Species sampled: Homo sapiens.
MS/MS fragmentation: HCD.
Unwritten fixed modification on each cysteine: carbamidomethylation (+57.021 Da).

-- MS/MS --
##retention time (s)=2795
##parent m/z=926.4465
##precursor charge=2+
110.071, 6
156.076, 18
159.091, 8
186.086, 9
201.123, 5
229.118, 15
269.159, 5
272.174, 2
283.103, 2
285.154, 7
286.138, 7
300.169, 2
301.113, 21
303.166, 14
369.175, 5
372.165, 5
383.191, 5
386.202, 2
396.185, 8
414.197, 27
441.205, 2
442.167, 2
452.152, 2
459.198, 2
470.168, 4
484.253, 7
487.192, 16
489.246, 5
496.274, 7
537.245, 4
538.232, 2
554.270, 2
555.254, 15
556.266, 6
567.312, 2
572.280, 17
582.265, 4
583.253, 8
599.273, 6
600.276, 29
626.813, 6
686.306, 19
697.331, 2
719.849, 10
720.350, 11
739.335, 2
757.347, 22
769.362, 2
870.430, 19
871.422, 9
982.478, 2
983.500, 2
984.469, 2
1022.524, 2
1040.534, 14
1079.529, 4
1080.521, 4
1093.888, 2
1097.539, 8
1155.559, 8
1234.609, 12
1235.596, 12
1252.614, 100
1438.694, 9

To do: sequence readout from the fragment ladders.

Precursor neutral mass is 1850.878 Da (m/z 926.4465, charge state 2+).

With water plus a proton (19.018) as the starting point, the y ladder from the C-terminus reads:
y1 156.076: +137.058 = H
y2 269.159: +113.083 = L/I
y4 484.253: +215.094 = a gap consistent with N + T, or Q + S
y5 599.273: +115.020 = D
y6 686.306: +87.033 = S
y7 757.347: +71.041 = A
y8 870.430: +113.083 = L/I
y9 983.500: +113.070 = L/I
y10 1040.534: +57.034 = G
y11 1155.559: +115.025 = D
y12 1252.614: +97.055 = P
y13 1438.694: +186.080 = W
From the last y ion to the intact peptide (MH+): 413.19 = an unassigned stretch

b ladder, starting at 1.007 for a proton, read from the N-terminus:
b2 229.118: +228.111 = a gap consistent with D + L/I, or E + V, or M + P
b3 286.138: +57.020 = G
b4 414.197: +128.059 = Q
b5 600.276: +186.079 = W
b6 697.331: +97.055 = P

Result: {228.111}GQWPDGLLASD{215.094}LH, incomplete where a mass is shown. L = Leu or Ile.

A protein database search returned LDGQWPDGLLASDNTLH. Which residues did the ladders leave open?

Gap 228.111 -> LD (228.111)
Gap 215.094 -> NT (215.091)
Whole peptide: calculated 1850.880 Da, measured 1850.878.

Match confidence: confident
Fragment assignments: y12 = 1252.614, b5 = 600.276, b4 = 414.197, y7 = 757.347, DGQ internal = 301.113, y6 = 686.306, y8 = 870.430, y1 = 156.076, a5 = 572.280, DGQW internal = 487.192, b2 = 229.118, y10 = 1040.534, b12-H2O = 1235.596, y12-H2O = 1234.609, y13 2+ 13C = 720.350, y13 2+ = 719.849, y13 = 1438.694, GQ internal = 186.086, imm(W) = 159.091, b4-H2O = 396.185, b5-NH3 = 583.253, y11 = 1155.559, y4 = 484.253, b3 = 286.138, PDGLL internal = 496.274, imm(H) = 110.071, y12 2+ = 626.813, y5 = 599.273, GQW internal = 372.165, a2 = 201.123, y2 = 269.159, PDGL internal = 383.191, b5-H2O = 582.265, PDGLLA internal = 567.312, y9 = 983.500, a4 = 386.202, y10-H2O = 1022.524, y7-H2O = 739.335, b6 = 697.331